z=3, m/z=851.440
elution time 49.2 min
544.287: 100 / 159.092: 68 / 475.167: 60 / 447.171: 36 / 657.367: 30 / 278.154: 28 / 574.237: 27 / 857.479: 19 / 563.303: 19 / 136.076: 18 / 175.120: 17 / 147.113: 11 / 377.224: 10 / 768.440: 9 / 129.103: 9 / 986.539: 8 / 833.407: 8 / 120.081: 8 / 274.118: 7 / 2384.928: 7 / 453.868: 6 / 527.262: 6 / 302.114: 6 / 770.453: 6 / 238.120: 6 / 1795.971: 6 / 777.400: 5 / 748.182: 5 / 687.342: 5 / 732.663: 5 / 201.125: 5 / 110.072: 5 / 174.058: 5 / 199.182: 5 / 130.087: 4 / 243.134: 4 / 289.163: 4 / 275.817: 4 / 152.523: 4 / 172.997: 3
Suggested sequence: ETYLVHPPQDTTALESLIPSANR
Confidence: 0.90
Mods: none
Calculated monoisotopic mass: 2551.2918 Da
Explained intensity: 37%
Cleavages seen: 7 of 22
Species: Homo sapiens
Measured neutral mass: 2551.298 Da
Residues whose order the peaks leave open: E1-L14, P19-A21
Interpreted peaks: immonium H (110.072); immonium Y (136.076); y1 (175.120); y2 (289.163); y7-17^2 (377.224); y5-17 (527.262); y5 (544.287); y6 (657.367); y7 (770.453); y8 (857.479); y9 (986.539)

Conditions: The origin of the sample is Homo sapiens. Proteolysis: trypsin. The experiment used HCD for fragmentation.